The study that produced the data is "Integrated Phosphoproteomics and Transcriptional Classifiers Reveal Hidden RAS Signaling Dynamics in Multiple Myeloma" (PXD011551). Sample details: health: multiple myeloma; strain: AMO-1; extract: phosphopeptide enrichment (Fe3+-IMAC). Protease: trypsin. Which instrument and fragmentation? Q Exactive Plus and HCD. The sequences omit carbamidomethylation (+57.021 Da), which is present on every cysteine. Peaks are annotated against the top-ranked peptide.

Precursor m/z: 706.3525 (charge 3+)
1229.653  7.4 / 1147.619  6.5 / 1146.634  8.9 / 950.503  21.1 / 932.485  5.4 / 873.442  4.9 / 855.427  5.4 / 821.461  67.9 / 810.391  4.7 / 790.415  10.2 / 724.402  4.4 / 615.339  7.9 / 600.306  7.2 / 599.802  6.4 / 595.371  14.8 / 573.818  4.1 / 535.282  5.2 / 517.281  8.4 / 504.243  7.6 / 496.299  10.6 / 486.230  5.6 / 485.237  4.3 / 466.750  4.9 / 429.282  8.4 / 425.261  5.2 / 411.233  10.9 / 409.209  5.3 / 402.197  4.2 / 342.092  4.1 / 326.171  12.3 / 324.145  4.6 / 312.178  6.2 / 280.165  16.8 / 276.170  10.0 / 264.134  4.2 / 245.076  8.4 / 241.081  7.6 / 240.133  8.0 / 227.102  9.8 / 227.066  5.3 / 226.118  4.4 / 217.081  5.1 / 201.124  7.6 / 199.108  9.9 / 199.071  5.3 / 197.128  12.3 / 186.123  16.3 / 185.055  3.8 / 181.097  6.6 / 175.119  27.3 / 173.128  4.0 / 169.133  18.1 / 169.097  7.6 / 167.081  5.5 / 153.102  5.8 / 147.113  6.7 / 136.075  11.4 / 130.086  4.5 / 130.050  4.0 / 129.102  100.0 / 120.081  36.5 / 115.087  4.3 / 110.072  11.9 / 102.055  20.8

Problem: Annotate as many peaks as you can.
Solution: y1+ +R = 175.119, y2+ +H = 312.178, y3+ +I = 425.261, y4+ +A = 496.299, y5+ +V = 595.371, y6+ +E = 724.402, y7+ +P = 821.461, y7++ = 411.233, y8+ +E = 950.503, y10+ +PV = 1146.634, y10++ = 573.818, b4+ = 504.243, b7+ +TGK = 790.415, y8-H2O+ = 932.485, y8-H2O++ = 466.750, y11-H3PO4+ = 1229.653, y11-H3PO4++ = 615.339, b4-H2O+ = 486.230, b8-H3PO4+ = 873.442, b10-H3PO4++ = 535.282, b11-H3PO4++ = 599.802, internal-PV-CO = 169.133, internal-GK = 186.123, internal-PV = 197.128, internal-DT-H2O = 199.071, internal-EP-CO = 199.108, internal-DT = 217.081, internal-EP = 227.102, internal-FK = 276.170, internal-PVE = 326.171, internal-KDTG = 402.197, imm E = 102.055, imm H = 110.072, imm F = 120.081, b11-H3PO4++ 13C = 600.306

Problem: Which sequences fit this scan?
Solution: [Acetyl]-AFKDTGKT[Phospho]PVEPEVAIHR
Match confidence: 0.99

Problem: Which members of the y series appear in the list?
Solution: y1, y2, y3, y4, y5, y6, y7, y8 and y10.

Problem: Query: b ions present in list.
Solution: b4 and b7.

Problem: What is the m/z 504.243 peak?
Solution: m/z 504.243 is identified as b4+, representing the first 4 residues (AFKD), charge 1+.